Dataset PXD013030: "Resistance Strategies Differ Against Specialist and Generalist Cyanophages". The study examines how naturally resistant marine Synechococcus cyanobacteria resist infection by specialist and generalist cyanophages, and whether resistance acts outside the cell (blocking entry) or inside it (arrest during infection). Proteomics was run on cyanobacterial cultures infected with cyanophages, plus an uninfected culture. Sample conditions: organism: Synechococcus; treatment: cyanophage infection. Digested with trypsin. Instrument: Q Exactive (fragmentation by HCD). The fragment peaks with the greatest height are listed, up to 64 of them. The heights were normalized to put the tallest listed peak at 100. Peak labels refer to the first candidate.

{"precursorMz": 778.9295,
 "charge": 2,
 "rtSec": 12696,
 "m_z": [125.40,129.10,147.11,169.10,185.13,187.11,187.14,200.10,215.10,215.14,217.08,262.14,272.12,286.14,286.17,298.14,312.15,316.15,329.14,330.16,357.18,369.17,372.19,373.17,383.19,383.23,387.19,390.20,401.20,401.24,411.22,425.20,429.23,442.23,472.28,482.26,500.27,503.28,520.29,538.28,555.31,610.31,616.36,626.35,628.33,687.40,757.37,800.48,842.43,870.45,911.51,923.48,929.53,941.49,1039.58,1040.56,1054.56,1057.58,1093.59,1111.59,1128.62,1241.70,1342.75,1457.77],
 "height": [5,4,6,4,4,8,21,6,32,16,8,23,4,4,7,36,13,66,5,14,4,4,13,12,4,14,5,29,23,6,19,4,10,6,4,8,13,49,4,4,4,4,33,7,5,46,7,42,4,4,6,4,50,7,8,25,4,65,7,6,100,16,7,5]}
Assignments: 1128.62 (y10); 316.15 (b3); 1057.58 (y9); 929.53 (y8); 503.28 (y4); 687.40 (y6); 800.48 (y7); 298.14 (b3-H2O); 616.36 (y5); 215.10 (b2); 390.20 (y3); 1040.56 (y9-NH3); 401.20 (internal DTLA); 262.14 (y2); 187.14 (internal TL-CO); 411.22 (b4-H2O); 1241.70 (y11); 215.14 (internal TL); 330.16 (internal DTL); 312.15 (internal DTL-H2O); 372.19 (y3-H2O); 500.27 (b5); 373.17 (y3-NH3); 429.23 (b4); 187.11 (a2); 482.26 (b5-H2O); 217.08 (internal DT); 1039.58 (y9-H2O); 757.37 (b7); 286.17 (internal TLA); 941.49 (b9); 1342.75 (y12); 911.51 (y8-H2O); 401.24 (a4); 1111.59 (y10-NH3); 147.11 (y1); 442.23 (internal LAQE); 200.10 (internal AQ); 1457.77 (y13); 628.33 (b6); 329.14 (internal AQE); 472.28 (a5); 357.18 (internal LQD); 870.45 (b8); 129.10 (y1-H2O); 923.48 (b9-H2O); 185.13 (internal LA); 610.31 (b6-H2O); 520.29 (y9-H2O²⁺)
Best hit: VDTLAQELALLQDK [very strong]
Modifications: none
Elemental formula: C68H117N17O24
Theoretical neutral mass: 1555.8457 Da
Share of listed intensity explained: 92%
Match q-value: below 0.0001
Measured neutral mass: 1555.844 Da
Stretches of unproven order: none